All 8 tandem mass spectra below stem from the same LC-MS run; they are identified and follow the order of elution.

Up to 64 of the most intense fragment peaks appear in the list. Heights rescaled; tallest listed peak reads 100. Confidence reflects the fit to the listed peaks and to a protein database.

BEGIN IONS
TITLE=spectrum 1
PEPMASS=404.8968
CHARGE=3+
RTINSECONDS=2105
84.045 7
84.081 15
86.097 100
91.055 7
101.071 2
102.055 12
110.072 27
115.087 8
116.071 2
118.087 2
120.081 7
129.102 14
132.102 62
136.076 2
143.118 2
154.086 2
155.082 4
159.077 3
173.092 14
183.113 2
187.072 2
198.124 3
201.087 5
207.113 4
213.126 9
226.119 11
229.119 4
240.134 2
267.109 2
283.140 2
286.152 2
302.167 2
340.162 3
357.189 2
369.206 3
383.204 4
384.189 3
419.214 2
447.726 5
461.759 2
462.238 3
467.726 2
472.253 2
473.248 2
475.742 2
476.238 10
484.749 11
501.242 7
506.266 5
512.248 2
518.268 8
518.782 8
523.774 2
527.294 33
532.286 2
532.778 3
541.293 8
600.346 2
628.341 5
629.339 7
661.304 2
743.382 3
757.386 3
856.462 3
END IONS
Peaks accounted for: 84.045 E-H2O immonium, 84.081 K-NH3 immonium, 86.097 L/I immonium, 101.071 Q immonium, 102.055 E immonium, 132.102 y1, 198.124 int(PQ-CO), 226.119 int(PQ), 283.140 int(PQG), 286.152 b2, 340.162 int(PQGG), 419.214 b7-NH3^2, 447.726 b8-NH3^2, 473.248 a4, 475.742 b9-H2O^2, 476.238 b9-NH3^2, 484.749 b9^2, 501.242 b4, 532.286 b10-H2O^2, 532.778 b10-NH3^2, 541.293 b10^2, 629.339 b5
Peptide candidates:
1) RESQKPQGGIL [0.99]
Backbone bonds with an ion: 5 of 10
Taxon: Homo sapiens
Precursor neutral mass: 1211.669 Da
Order not fixed by the main ion series: R1-E2, S3-Q4, P6-G9

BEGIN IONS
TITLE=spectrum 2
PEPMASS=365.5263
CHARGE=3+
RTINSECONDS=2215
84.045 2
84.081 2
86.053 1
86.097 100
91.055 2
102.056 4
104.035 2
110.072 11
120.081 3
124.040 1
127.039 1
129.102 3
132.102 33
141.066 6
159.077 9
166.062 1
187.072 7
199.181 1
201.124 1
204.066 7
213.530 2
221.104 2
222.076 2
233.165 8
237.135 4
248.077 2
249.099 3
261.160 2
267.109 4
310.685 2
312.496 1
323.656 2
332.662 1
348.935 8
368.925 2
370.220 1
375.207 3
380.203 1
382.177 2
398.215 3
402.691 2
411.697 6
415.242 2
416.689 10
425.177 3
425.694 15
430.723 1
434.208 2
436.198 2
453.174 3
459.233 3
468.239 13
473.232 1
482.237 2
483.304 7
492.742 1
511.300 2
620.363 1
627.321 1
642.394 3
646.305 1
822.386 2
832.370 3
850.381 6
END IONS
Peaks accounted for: 84.045 E-H2O immonium, 86.097 L/I immonium, 102.056 E immonium, 110.072 H immonium, 132.102 y1, 159.077 a2, 187.072 b2, 201.124 int(SI), 249.099 int(EH-H2O), 267.109 int(EH), 382.177 b7^2, 398.215 int(PRGS), 416.689 b8-H2O^2, 425.177 a4, 425.694 b8^2, 453.174 b4, 473.232 b9-H2O^2, 482.237 b9^2, 511.300 int(PRGSI), 642.394 y6, 822.386 a8, 832.370 b8-H2O, 850.381 b8
Peptide candidates:
1) GEEHPRGSIL [0.98]
Backbone bonds with an ion: 5 of 9
Taxon: Homo sapiens
Precursor neutral mass: 1093.557 Da
Order not fixed by the main ion series: G1-E2, E3-H4, P5-G7

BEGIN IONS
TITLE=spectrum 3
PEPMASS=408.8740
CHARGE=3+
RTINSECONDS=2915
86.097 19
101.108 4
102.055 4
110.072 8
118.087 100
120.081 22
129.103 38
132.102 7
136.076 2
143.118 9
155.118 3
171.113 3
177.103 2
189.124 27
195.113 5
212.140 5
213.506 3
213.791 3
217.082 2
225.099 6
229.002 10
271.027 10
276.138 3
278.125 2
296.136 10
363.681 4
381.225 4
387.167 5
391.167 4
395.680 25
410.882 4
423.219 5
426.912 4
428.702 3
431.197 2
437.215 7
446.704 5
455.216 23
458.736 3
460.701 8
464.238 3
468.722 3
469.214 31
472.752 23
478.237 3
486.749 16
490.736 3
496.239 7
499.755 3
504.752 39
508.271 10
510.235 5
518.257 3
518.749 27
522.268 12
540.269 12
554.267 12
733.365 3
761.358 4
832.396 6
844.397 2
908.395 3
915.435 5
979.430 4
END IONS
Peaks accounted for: 101.108 a1, 102.055 E immonium, 118.087 y1, 120.081 F immonium, 171.113 y2-H2O, 189.124 y2, 212.140 b2-CH4SO, 276.138 b2, 387.167 b6-NH3^2, 391.167 b3, 395.680 b6^2, 460.701 b7-NH3^2, 469.214 b7^2, 510.235 b8-NH3^2, 518.749 b8^2, 554.267 b9^2
Peptide candidates:
1) KM(ox)DENRFVAV [0.99]
Backbone bonds with an ion: 6 of 9
Precursor neutral mass: 1223.600 Da
Order not fixed by the main ion series: K1-M2, E4-R6

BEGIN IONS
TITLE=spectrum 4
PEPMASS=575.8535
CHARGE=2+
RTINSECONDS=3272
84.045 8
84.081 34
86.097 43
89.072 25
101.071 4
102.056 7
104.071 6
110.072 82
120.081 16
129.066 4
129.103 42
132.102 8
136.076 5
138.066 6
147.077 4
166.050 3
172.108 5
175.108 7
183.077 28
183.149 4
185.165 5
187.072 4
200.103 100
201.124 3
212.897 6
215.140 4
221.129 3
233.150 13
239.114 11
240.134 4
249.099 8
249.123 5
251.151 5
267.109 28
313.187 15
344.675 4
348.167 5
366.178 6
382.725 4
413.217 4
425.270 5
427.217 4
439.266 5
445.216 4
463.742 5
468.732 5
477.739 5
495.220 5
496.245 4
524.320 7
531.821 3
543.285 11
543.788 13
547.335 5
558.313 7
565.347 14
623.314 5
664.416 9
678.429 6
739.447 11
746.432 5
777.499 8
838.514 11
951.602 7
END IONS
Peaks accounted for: 84.045 Q-NH3 immonium, 84.081 K-NH3 immonium, 86.097 L/I immonium, 101.071 Q immonium, 110.072 H immonium, 172.108 a2, 175.108 y2, 183.077 b2-NH3, 200.103 b2, 251.151 int(HL), 313.187 b3, 382.725 b7^2, 439.266 b8^2, 524.320 y5, 531.821 y10-NH3^2, 739.447 y7, 746.432 b7-H2O, 838.514 y8, 951.602 y9
Peptide candidates:
1) AQIVSKHLVGV [0.99]
Backbone bonds with an ion: 7 of 10
Taxon: Homo sapiens
Precursor neutral mass: 1149.692 Da
Order not fixed by the main ion series: A1-Q2, S5-K6, G10-V11

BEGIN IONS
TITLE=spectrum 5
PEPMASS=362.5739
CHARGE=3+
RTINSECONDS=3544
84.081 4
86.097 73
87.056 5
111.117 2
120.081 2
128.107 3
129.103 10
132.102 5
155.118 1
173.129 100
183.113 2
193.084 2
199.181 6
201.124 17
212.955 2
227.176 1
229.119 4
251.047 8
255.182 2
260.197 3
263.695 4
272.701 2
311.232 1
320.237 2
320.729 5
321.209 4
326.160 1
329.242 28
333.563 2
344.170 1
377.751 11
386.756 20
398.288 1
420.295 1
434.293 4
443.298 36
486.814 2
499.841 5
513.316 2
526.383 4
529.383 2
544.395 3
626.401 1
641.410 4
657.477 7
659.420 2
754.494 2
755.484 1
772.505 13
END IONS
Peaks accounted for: 84.081 K-NH3 immonium, 86.097 L/I immonium, 132.102 y1, 173.129 a2, 183.113 b2-H2O, 199.181 int(LI-CO), 201.124 b2, 227.176 int(LI), 229.119 int(ID), 260.197 y2, 320.729 y5-NH3^2, 329.242 y5^2, 333.563 y8^3, 377.751 y6-H2O^2, 386.756 y6^2, 398.288 int(KRI), 434.293 y7-H2O^2, 443.298 y7^2, 499.841 y8^2, 513.316 int(IDKR), 526.383 int(KRIK), 529.383 y4, 657.477 y5, 754.494 y6-H2O, 755.484 y6-NH3, 772.505 y6
Peptide candidates:
1) SLIDKRIKL [0.99]
Backbone bonds with an ion: 7 of 8
Taxon: Homo sapiens
Precursor neutral mass: 1084.700 Da
Order not fixed by the main ion series: R6-I7

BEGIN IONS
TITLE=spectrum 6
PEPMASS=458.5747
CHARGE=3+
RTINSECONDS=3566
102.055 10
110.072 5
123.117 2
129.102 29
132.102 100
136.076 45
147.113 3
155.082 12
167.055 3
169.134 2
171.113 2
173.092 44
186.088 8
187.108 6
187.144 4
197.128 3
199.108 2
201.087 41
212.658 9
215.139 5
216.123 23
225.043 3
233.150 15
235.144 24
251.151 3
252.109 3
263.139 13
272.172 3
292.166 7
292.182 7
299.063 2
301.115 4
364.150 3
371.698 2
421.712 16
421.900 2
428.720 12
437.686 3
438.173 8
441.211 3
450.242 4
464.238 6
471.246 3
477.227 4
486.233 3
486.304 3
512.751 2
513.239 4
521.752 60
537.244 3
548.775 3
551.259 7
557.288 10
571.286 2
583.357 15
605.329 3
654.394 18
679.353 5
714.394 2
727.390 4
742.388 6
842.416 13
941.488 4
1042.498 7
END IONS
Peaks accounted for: 102.055 E immonium, 110.072 H immonium, 132.102 y1, 136.076 Y immonium, 173.092 a2, 186.088 int(NA), 201.087 b2, 215.139 y2-H2O, 233.150 y2, 251.151 int(IH), 252.109 int(HN), 292.166 int(YK), 301.115 int(NAD), 364.150 b3, 371.698 b6^2, 428.720 b7^2, 438.173 int(HNAD), 464.238 b8^2, 512.751 b9-H2O^2, 513.239 b9-NH3^2, 521.752 b9^2, 571.286 b10^2, 605.329 b5, 714.394 a6, 742.388 b6, 1042.498 b9
Peptide candidates:
1) AEYKIHNADVTL [0.99]
Backbone bonds with an ion: 9 of 11
Taxon: Homo sapiens
Precursor neutral mass: 1372.702 Da
Order not fixed by the main ion series: A1-E2, K4-I5

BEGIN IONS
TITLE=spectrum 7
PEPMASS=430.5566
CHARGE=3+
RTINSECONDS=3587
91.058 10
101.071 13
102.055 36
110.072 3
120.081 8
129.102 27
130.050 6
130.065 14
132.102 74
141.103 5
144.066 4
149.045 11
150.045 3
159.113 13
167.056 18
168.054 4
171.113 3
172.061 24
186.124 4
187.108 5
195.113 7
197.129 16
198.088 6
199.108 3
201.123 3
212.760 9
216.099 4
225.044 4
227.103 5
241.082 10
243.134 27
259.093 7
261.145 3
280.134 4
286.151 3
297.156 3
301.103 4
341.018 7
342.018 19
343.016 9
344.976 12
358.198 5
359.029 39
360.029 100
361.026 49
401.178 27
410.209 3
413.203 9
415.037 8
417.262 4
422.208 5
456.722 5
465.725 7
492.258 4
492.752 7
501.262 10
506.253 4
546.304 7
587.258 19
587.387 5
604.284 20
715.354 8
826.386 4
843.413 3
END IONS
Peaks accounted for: 101.071 Q immonium, 102.055 E immonium, 132.102 y1, 243.134 y2-H2O, 261.145 y2, 286.151 b2, 401.178 b3, 413.203 b6-H2O^2, 422.208 b6^2, 456.722 b7-H2O^2, 465.725 b7^2, 506.253 b8-H2O^2, 587.258 b4, 715.354 b5, 826.386 b6-NH3, 843.413 b6
Peptide candidates:
1) REDWKQSVEL [0.99]
Backbone bonds with an ion: 8 of 9
Taxon: Homo sapiens
Precursor neutral mass: 1288.648 Da
Order not fixed by the main ion series: R1-E2

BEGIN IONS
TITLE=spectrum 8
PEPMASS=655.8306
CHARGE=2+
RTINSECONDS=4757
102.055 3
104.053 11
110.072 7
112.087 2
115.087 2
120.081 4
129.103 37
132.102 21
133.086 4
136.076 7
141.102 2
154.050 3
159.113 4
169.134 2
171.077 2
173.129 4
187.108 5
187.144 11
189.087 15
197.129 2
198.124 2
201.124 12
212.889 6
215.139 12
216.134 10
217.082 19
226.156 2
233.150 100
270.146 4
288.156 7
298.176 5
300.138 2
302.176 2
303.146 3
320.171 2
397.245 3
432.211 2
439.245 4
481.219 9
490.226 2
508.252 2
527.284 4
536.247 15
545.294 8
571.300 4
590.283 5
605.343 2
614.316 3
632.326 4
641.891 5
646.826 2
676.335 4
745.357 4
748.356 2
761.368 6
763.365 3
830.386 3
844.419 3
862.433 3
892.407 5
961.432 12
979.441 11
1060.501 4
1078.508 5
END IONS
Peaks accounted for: 102.055 E immonium, 104.053 M immonium, 132.102 y1, 159.113 int(SV-CO), 173.129 int(LS-CO), 187.108 int(SV), 189.087 a2, 198.124 int(SK-H2O), 201.124 int(LS), 215.139 y2-H2O, 216.134 int(SK), 217.082 b2, 233.150 y2, 270.146 int(SVT-H2O), 288.156 int(SVT), 432.211 b4, 481.219 b9-H2O^2, 490.226 b9^2, 527.284 b5-H2O, 545.294 b5, 590.283 b11^2, 614.316 b6-H2O, 632.326 b6, 646.826 precursor-H2O^2, 748.356 y7-H2O, 761.368 b7, 892.407 b8, 961.432 b9-H2O, 979.441 b9, 1060.501 b10-H2O, 1078.508 b10
Peptide candidates:
1) SESKLSEMSVTL [0.99]
Backbone bonds with an ion: 9 of 11
Taxon: Homo sapiens
Precursor neutral mass: 1309.647 Da
Order not fixed by the main ion series: S1-E2, S3-K4

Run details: Species of origin: Homo sapiens. The sample: strain: HAP1; material: cultured cells; extract: HLA class I immunopeptides (W6/32 immunoprecipitation). No protease was added before measurement. MS2 spectra: HCD, acquired on Q Exactive HF.